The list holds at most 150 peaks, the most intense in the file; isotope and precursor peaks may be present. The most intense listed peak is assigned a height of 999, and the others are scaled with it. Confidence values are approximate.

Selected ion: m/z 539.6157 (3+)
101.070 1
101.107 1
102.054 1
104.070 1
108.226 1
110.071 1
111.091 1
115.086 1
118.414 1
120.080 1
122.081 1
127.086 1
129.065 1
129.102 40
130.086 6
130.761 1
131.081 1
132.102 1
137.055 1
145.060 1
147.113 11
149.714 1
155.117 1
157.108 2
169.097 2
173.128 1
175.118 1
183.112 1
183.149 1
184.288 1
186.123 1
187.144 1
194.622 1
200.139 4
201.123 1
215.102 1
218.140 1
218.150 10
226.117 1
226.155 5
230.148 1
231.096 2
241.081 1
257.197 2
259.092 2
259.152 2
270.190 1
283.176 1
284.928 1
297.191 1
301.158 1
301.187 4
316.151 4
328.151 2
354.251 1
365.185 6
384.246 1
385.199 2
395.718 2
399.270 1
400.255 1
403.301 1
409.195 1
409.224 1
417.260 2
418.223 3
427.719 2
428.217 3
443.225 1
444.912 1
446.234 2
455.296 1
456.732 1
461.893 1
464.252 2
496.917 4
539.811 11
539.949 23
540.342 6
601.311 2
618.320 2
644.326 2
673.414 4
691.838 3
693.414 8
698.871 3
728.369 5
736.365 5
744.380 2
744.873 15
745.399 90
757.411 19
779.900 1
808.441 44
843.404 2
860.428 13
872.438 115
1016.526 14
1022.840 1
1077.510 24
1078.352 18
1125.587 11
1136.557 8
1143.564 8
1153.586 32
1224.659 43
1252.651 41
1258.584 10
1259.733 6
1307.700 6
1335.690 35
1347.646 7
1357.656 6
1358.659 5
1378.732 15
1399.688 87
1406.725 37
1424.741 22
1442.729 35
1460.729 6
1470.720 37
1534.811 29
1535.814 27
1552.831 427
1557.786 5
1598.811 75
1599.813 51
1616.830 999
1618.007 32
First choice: RIFVNDDRHVM[Oxidation]AK
Chance of being right: 99%
Monoisotopic mass: 1615.8253 Da
Bond coverage: 10 of 12
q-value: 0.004
From protein: Interleukin enhancer-binding factor 3 (ILF3, Q12906)
Residues: 5-17
Neutral mass: 1615.825 Da
Annotated peaks: imm(K) 101.11 | imm(H) 110.07 | imm(F) 120.08 | b2-NH3++ 127.09 | y1-H2O 129.10 | y1-NH3 130.09 | y1 147.11 | y2-H2O 200.14 | y2-NH3 201.12 | y2 218.15 | b2 270.19 | y5++ 301.16 | y3-CH4SO 301.19 | y3 365.19 | y4-CH4SO 400.26 | int. DRH 409.20 | b3 417.26 | y7-H2O++ 427.72 | y4 464.25 | y5 601.31 | b10-NH3++ 618.32 | b11-NH3++ 691.84 | y6-CH4SO 693.41 | b6-NH3 728.37 | b6 745.40 | y6 757.41 | y7-CH4SO 808.44 | b7-NH3 843.40 | b7 860.43 | y7 872.44 | b8 1016.53 | a9 1125.59 | b9-NH3 1136.56 | b9 1153.59 | a10 1224.66 | b10 1252.65 | b11-CH4SO 1335.69 | y11 1347.65 | b11 1399.69 | b12-CH4SO 1406.73 | y12-H2O 1442.73 | y12 1460.73 | b12 1470.72 | precursor 1616.83

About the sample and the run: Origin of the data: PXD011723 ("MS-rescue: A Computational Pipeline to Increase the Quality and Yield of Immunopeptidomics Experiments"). The specimen is from Homo sapiens. Immunopeptidomics of the Jurkat T-cell leukemia line, in which HLA class I peptides were isolated after cell lysis with different detergents at concentrations above or below their critical micelle concentration. The data serve to test a computational pipeline that refines peptide-spectrum assignment using the HLA allele binding specificities of the cell line. Detergent lysis, W6/32 anti-HLA class I immunoprecipitation, acid elution, reversed-phase prefractionation pooled into two fractions (odd/even), nano-UPLC-MS/MS on Orbitrap Fusion Lumos, unspecific cleavage, label-free. Sample preparation did not include digestion with a protease. Instrument: Orbitrap Fusion Lumos.